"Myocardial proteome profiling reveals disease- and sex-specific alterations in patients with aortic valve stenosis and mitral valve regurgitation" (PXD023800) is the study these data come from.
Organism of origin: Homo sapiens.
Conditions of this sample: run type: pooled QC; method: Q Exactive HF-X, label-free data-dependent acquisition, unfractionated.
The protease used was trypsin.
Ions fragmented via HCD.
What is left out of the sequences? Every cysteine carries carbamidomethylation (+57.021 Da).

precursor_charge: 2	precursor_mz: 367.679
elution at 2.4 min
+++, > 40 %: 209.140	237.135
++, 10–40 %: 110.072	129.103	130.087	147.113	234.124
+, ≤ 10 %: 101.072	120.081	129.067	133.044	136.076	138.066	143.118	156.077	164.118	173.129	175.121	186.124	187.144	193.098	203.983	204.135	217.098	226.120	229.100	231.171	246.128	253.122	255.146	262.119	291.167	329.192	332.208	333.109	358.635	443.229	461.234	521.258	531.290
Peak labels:
* 147.113 = y1 +K
* 204.135 = y2 +G
* 461.234 = y5 +AEG
* 129.103 = y1-H2O
* 130.087 = y1-NH3
* 186.124 = y2-H2O
* 443.229 = y5-H2O
* 133.044 = a1
* 246.128 = a2
First choice: CLAEGGK
Conf.: 0.90
Elemental formula: C29H51N9O11S; Calculated mass: 733.3429 Da; Matched intensity: 17%; Protein: von Willebrand factor (VWF, P04275); Species: Homo sapiens; Precursor neutral mass: 733.343 Da; Order not shown by the fragments: C1-L2, A3-G5